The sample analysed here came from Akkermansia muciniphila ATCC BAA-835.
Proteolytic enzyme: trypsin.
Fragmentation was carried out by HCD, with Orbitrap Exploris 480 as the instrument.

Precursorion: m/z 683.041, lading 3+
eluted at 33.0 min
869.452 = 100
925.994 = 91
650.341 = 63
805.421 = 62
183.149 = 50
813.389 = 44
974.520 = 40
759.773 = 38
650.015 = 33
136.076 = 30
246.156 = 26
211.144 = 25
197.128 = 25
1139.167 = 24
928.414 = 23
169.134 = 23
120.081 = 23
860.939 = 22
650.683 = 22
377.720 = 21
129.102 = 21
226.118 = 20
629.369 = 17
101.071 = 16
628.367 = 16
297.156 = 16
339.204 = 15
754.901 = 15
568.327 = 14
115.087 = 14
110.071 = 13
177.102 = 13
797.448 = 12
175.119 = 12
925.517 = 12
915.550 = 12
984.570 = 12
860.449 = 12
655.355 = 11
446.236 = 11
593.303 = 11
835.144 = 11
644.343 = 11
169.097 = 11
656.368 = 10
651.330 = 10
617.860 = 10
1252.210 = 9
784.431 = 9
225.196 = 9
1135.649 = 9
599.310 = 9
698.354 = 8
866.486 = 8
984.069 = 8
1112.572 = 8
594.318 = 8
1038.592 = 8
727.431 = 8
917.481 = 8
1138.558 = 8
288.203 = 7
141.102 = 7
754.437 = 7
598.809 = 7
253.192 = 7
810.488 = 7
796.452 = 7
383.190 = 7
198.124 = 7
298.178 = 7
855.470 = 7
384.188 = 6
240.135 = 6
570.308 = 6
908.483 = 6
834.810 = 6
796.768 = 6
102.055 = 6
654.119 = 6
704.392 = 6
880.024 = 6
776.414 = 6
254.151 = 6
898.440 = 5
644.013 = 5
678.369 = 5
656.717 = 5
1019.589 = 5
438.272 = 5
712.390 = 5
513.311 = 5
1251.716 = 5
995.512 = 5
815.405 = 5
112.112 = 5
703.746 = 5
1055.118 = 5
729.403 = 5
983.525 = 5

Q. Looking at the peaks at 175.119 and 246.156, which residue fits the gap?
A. Delta = 71.037; match: alanine (A) (residue mass 71.037).

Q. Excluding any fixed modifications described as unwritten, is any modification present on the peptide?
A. No, none to report.

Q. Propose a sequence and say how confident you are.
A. VPLQTLRTPIDYGFAEAR, probability 0.99

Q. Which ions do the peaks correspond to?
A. {"Imm-Q": 101.07, "Imm-E": 102.06, "Imm-F": 120.08, "Imm-Y": 136.08, "a2": 169.13, "y1": 175.12, "int. PL-CO": 183.15, "b2": 197.13, "int. PL": 211.14, "y2": 246.16, "y5²⁺": 297.16, "int. PLQ": 339.20, "b4": 438.27, "y4": 446.24, "y5": 593.30, "b11²⁺": 617.86, "y17³⁺": 650.02, "y12²⁺": 698.35, "y13²⁺": 754.90, "y14²⁺": 805.42, "y7": 813.39, "y15-H2O²⁺": 860.45, "y15-NH3²⁺": 860.94, "y15²⁺": 869.45, "y16-NH3²⁺": 917.48, "y16²⁺": 925.99, "y8": 928.41, "y17²⁺": 974.52, "y10": 1138.56}